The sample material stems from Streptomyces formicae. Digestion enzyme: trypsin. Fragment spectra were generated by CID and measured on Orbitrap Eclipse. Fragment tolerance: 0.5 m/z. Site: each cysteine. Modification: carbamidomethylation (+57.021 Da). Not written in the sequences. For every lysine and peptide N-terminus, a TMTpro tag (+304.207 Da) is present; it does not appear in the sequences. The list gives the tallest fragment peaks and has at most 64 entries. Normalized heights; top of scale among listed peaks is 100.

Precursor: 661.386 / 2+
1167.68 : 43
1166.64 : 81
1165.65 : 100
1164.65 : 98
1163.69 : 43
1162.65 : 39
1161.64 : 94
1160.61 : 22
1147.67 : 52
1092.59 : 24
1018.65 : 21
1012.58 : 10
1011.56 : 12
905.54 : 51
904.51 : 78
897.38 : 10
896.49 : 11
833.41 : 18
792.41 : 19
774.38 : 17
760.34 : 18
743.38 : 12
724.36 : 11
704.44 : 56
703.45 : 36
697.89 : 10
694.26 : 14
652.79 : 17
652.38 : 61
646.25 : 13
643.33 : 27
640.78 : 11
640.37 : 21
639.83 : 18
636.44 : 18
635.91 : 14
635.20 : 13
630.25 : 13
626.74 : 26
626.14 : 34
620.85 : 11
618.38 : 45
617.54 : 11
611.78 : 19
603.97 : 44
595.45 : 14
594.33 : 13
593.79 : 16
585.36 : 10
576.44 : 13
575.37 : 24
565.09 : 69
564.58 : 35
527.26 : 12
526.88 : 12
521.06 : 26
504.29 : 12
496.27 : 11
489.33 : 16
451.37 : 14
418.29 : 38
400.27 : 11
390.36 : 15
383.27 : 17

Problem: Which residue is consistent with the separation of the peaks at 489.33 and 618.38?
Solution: They sit 129.05 apart, and that matches glutamate (E) (residue mass 129.04).

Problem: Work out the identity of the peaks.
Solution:
y6	704.44
y7	833.41
y8	904.51
b1	418.29
b2	489.33
b3	618.38
b5	792.41
b7	1018.65
b8	1147.67
y3-NH3	400.27
b5-H2O	774.38
a1	390.36
parent-H2O²⁺	652.38

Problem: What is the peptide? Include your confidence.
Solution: LAESSILER [very high]

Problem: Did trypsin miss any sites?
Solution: No, none.

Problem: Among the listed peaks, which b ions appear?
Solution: b1, b2, b3, b5, b7 and b8.

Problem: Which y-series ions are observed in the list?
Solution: y6, y7 and y8.

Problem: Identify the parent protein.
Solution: DNA integrity scanning protein DisA (disA, A0ABY3WDD1), residues 367 to 375.